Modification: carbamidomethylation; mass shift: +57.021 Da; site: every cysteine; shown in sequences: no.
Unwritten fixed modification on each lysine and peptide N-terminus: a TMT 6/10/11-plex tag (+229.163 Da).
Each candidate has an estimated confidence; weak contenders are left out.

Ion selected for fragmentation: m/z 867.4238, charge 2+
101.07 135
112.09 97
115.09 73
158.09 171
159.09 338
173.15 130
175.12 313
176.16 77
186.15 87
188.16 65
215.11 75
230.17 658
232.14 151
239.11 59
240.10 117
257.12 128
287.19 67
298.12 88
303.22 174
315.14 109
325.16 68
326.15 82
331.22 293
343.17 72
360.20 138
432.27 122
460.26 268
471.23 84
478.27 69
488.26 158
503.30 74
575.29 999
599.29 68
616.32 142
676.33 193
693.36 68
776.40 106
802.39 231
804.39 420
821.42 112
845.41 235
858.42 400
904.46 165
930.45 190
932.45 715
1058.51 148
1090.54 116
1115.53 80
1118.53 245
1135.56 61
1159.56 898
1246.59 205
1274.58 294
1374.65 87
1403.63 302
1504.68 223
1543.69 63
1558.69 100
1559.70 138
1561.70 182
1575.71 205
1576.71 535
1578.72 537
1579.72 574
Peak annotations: 175.12 [y(1)], 232.14 [y(2)], 360.20 [y(3)], 488.26 [y(4)], 616.32 [y(5)], 802.39 [y(6)], 930.45 [y(7)], 1058.51 [y(8)], 1159.56 [y(9)], 1274.58 [y(10)], 1403.63 [y(11)], 331.22 [b(1)], 460.26 [b(2)], 575.29 [b(3)], 676.33 [b(4)], 804.39 [b(5)], 932.45 [b(6)], 1118.53 [b(7)], 1246.59 [b(8)], 1374.65 [b(9)], 158.09 [y(1)-NH3], 215.11 [y(2)-NH3], 343.17 [y(3)-NH3], 471.23 [y(4)-NH3], 599.29 [y(5)-NH3], 303.22 [a(1)], 432.27 [a(2)], 776.40 [a(5)], 904.46 [a(6)], 1090.54 [a(7)], 858.42 [prec-H2O++], 257.12 [int. QQ], 315.14 [int. QW], 101.07 [imm(Q)], 112.09 [imm(R-NH3)], 159.09 [imm(W)], 230.17 [cleaved tag]
Call: TEDTQQWQQQGR (prob. 99%)
Modified residues: only the fixed ones
Calculated mass: 1732.8332 Da
Mass error: -0.1 ppm
Explained intensity: 69%
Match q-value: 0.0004
Order not fixed by the main ion series: none

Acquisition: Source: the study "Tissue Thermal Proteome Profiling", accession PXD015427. Material from Rattus norvegicus was analysed. Thermal proteome profiling is applied to tissues from animals dosed with the histone deacetylase inhibitor panobinostat, and to whole blood, to map proteome-wide thermal stability and organ-specific target and off-target engagement. Samples heated across a temperature range are multiplexed with TMT10 labels, so each run holds several temperature points. Enzymatic digestion was performed using trypsin. Fragmentation was carried out by HCD, with Q Exactive as the instrument.